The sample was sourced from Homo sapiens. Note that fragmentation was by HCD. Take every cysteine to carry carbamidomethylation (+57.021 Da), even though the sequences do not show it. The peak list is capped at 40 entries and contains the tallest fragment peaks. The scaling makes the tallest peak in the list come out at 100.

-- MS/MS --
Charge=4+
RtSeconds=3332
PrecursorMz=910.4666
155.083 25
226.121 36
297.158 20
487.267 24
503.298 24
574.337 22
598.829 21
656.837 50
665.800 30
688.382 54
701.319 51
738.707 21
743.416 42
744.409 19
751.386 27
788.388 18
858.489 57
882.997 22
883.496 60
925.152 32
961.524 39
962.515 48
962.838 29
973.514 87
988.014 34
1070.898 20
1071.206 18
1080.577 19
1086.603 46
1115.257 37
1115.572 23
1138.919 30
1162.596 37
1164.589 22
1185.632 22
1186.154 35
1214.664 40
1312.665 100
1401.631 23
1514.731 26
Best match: GPAADQDVLGEESPLGKPAMLHLPSEQGAPETLQR - 90%
Precursor mass error: +9.0 ppm; Species: Homo sapiens
Peak identities:
155.083  b(2)
226.121  b(3)
297.158  b(4)
656.837  y(12)++
738.707  b(22)+++
743.416  y(6)
962.515  y(27)+++
988.014  y(18)++
1080.577  y(20)++
1185.632  y(22)++
1312.665  y(12)